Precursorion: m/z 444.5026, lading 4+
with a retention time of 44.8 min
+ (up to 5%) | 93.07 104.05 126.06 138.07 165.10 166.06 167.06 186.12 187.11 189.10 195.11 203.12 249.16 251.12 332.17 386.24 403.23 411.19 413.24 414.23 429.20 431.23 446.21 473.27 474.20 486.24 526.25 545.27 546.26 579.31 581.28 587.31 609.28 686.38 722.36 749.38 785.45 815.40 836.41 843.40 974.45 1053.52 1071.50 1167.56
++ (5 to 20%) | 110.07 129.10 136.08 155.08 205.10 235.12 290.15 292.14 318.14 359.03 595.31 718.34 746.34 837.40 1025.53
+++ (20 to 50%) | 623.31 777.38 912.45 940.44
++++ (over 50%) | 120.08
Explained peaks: 473.27 -> y4, 587.31 -> y5 +N, 686.38 -> y6 +V, 785.45 -> y7 +V, 414.23 -> b4, 129.10 -> y1-H2O, 386.24 -> a4, 104.05 -> imm M, 120.08 -> imm F
Interpretation: TKSPLFMGKVVNPTQK
Est. probability: 90%
Modified residues: none
Precursor error: +0.1 ppm
Matched intensity: 27%
Bond coverage: 5 of 15
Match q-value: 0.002
Source protein: Alpha-1-antitrypsin (SERPINA1, P01009)
Protein positions: 403-418
Taxon: Homo sapiens
Precursor neutral mass: 1773.981 Da
Residues the ladder does not order: T1-P4, L5-K9, P13-K16

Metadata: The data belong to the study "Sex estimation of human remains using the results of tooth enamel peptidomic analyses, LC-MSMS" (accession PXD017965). Sample: Homo sapiens. Experimental condition: material: tooth enamel (archaeological remains). No protease step here; the peptides were measured undigested. MS instrument: Q Exactive.